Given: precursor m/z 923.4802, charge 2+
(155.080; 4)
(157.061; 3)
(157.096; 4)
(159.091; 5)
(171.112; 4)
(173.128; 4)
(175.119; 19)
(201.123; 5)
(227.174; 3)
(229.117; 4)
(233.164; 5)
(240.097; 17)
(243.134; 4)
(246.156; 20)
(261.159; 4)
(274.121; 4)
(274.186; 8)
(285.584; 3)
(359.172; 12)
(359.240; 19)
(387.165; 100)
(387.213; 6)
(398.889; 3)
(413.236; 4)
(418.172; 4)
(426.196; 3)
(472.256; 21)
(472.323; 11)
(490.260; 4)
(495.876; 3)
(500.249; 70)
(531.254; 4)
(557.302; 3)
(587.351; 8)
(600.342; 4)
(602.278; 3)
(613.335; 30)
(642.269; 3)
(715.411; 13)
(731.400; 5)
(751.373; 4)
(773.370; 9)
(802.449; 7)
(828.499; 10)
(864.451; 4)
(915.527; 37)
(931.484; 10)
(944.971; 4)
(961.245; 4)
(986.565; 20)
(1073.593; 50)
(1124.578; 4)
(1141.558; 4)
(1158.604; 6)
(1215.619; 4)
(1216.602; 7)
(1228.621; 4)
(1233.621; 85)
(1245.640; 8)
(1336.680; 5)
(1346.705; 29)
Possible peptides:
1. (pyro)-QQFLLC(cam)SASLQDIIAR: 0.99
Modifications: cyclisation to pyroglutamate on the N-terminus and carbamidomethylation on C6; Molecular formula: C81H132N22O25S; Explained intensity: 81%; Bonds covered: 14 of 15; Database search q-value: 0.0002
Peak annotations: 387.165: b3, 1233.621: y11, 500.249: b4, 1073.593: y10, 915.527: y8, 613.335: b5, 1346.705: y12, 472.256: a4, 246.156: y2, 986.565: y9, 175.119: y1, 359.240: y3, 240.097: b2, 715.411: y6, 359.172: a3, 472.323: y4, 828.499: y7, 773.370: b6, 587.351: y5, 1216.602: y11-NH3, 201.123: internal SL, 233.164: internal FL-CO, 413.236: internal DIIA, 1215.619: y11-H2O, 261.159: internal FL, 274.121: internal LC(cam), 173.128: internal SL-CO, 229.117: internal DI, 227.174: internal LL

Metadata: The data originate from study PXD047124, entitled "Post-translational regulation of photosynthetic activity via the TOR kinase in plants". The sample is from Nicotiana benthamiana. Sample details: material: leaf; treatment: biotin labelling; time: 2 h; extract: streptavidin enrichment of biotinylated proteins. Enzyme used for proteolysis: trypsin. How were the spectra acquired? On Q Exactive, using HCD.